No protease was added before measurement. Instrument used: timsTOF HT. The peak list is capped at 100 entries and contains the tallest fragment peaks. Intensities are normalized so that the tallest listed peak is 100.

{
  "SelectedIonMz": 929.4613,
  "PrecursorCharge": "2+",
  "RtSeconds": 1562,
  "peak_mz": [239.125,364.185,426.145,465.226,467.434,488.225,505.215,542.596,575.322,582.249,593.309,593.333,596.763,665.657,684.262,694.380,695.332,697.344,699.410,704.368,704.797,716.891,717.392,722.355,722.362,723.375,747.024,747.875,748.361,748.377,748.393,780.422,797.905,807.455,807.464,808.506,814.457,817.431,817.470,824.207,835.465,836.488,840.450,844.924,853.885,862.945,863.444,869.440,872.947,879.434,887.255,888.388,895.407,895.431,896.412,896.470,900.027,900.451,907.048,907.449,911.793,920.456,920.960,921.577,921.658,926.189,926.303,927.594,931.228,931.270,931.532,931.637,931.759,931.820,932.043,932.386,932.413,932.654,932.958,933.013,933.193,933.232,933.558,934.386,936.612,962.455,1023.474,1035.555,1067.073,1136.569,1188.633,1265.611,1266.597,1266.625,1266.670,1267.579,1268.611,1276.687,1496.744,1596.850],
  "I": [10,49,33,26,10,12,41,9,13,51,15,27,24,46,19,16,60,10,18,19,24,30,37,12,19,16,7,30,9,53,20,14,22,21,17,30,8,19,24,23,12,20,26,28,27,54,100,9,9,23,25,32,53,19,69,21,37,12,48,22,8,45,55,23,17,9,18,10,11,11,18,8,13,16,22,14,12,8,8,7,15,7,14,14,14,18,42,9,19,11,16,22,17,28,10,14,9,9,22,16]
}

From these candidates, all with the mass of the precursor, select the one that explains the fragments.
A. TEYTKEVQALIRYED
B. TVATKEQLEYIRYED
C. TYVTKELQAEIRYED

(C)
Count of matched b and y ions: 6 for A, 6 for B and 17 for C.

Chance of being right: 99%
Assignments:
- 426.145: y3
- 582.249: y4
- 695.332: y5
- 895.407: y7
- 1023.474: y8
- 1136.569: y9
- 1265.611: y10
- 697.344: y11++
- 747.875: y12++
- 364.185: b3
- 465.226: b4
- 593.333: b5
- 722.362: b6
- 835.465: b7
- 1276.687: b11
- 716.891: b12++
- 862.945: b14++
- 575.322: b5-H2O
- 704.368: b6-H2O
- 817.431: b7-H2O
- 807.455: a7
- 920.456: p-H2O++
- 920.960: p-NH3++
- 717.392: b12++ isotope
- 748.377: y12++ isotope
- 863.444: b14++ isotope
- 1266.625: y10 isotope